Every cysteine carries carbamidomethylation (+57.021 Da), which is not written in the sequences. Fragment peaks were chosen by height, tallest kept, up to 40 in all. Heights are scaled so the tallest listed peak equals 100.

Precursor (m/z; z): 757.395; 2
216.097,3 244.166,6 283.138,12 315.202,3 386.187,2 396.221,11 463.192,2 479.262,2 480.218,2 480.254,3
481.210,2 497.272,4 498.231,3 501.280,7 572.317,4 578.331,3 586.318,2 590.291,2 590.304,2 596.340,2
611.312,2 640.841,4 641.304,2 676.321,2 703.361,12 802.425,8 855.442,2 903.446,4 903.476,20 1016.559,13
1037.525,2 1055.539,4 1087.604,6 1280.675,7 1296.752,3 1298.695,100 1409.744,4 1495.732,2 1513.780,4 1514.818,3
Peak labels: 216.097 b2 | 244.166 y2 | 283.138 internal PNA | 315.202 y3 | 396.221 internal PNAL | 480.218 b5-H2O | 481.210 b5-NH3 | 497.272 internal PNALT | 498.231 b5 | 501.280 y4 | 572.317 y5 | 596.340 internal PNALTV | 611.312 b6 | 640.841 y12-H2O^2 | 703.361 y6 | 802.425 y7 | 903.476 y8 | 1016.559 y9 | 1087.604 y10 | 1280.675 y12-H2O | 1298.695 y12 | 1409.744 y13-NH3 | 1513.780 p
Proposed peptide: SQPNALTVMAWAPK
Confidence: 99%
Molecular formula: C68H108N18O19S
Calculated mass: 1512.7759 Da
Share of listed intensity explained: 85%
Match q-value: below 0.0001
Source protein: Fructose-1,6-bisphosphatase (glpX, A0A0H3C840)
Residues: 101-114
Observed mass: 1512.775 Da

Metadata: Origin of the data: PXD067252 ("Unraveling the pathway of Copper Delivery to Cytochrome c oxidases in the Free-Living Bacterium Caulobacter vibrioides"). The sample originates from Caulobacter vibrioides NA1000. Sample details: strain: NA1000; material: whole cells. The digesting enzyme was trypsin. Measured on timsTOF Pro.